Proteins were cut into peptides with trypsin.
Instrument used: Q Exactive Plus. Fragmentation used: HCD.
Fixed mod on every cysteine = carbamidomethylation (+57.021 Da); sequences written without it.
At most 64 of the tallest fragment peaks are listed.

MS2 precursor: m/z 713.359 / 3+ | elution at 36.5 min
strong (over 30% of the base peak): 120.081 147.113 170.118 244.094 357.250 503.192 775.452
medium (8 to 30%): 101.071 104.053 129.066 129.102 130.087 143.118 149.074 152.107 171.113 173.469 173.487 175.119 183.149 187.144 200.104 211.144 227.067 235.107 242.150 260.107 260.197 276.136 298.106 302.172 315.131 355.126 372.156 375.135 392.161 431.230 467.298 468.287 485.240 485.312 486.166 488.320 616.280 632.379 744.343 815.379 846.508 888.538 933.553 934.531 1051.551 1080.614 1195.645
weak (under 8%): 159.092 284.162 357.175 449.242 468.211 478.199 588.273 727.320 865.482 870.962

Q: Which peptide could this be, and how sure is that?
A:
1. MQDQLQAQDFSK(+86.04)FQPLK (prob. 90%)

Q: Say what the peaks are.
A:
- 357.250: y3
- 120.081: Imm-F
- 147.113: y1
- 244.094: internal QD
- 503.192: b4
- 616.280: b5
- 933.553: y7
- 101.071: Imm-Q
- 632.379: y5
- 468.287: y4-NH3
- 260.107: b2
- 1080.614: y8
- 130.087: y1-NH3
- 260.197: y2
- 1195.645: y9
- 200.104: internal QA
- 302.172: internal SK(+86.04)
- 846.508: y6
- 104.053: Imm-M
- 129.102: y1-H2O
- 183.149: internal PL-CO
- 375.135: b3
- 211.144: internal PL
- 744.343: b6
- 315.131: internal AQD
- 467.298: y4-H2O
- 242.150: internal QL
- 372.156: internal QDQ
- 431.230: internal FSK(+86.04)-H2O
- 235.107: internal FS
- 276.136: internal FQ
- 486.166: b4-NH3
- 485.240: internal QDQL
- 815.379: b7
- 485.312: y4
- 727.320: b6-NH3
- 449.242: internal FSK(+86.04)
- 284.162: internal SK(+86.04)-H2O

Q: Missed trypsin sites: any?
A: Missed sites: 0.